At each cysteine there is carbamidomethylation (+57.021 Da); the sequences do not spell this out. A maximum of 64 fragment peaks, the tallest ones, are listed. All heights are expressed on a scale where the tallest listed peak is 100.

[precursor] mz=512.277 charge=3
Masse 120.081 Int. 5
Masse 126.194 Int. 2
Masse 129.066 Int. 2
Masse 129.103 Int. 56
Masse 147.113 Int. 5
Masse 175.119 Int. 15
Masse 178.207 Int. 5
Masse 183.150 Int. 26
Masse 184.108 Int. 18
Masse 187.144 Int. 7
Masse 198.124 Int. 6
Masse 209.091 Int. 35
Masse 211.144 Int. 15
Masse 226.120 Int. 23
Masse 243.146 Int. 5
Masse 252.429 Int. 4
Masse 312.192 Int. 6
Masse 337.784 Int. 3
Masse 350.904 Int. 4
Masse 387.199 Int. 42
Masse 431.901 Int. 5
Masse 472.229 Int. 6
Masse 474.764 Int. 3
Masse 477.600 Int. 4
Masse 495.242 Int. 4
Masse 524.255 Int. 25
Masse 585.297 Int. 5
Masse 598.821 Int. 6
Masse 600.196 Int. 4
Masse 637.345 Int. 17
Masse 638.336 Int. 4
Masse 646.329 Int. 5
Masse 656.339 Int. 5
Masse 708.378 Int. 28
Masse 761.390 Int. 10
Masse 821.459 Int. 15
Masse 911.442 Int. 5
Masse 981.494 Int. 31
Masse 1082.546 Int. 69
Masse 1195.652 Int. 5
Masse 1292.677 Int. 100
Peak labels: y11 1292.677, y9 1082.546, y3 387.199, y8 981.494, y6 708.378, int. PI-CO 183.150, y4 524.255, b2-NH3 226.120, y5 637.345, int. PI 211.144, y7 821.459, y1 175.119, int. PIT 312.192, b2 243.146, int. PITCLA 656.339, y11-NH3^2 638.336
Putative peptide: NKPITCLALHPDR
Estimated confidence: almost certain
Modifications: only the fixed ones | Formula: C66H111N21O19S | Monoisotopic mass: 1533.8086 Da | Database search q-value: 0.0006 | Measured neutral mass: 1533.809 Da | Termini: one end was not made by the enzyme | Residues the ladder does not order: N1-K2, P3-I4, P11-D12

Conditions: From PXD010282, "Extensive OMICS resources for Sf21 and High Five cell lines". The study covers Spodoptera frugiperda and Trichoplusia ni. Sample conditions: strain: High Five; material: cells; extract: tryptic peptides, high pH reversed-phase prefractionated; method: MaxQuant Andromeda peak list, HCD FTMS. Enzyme: trypsin. Note that fragments of known charge are reported as if singly charged.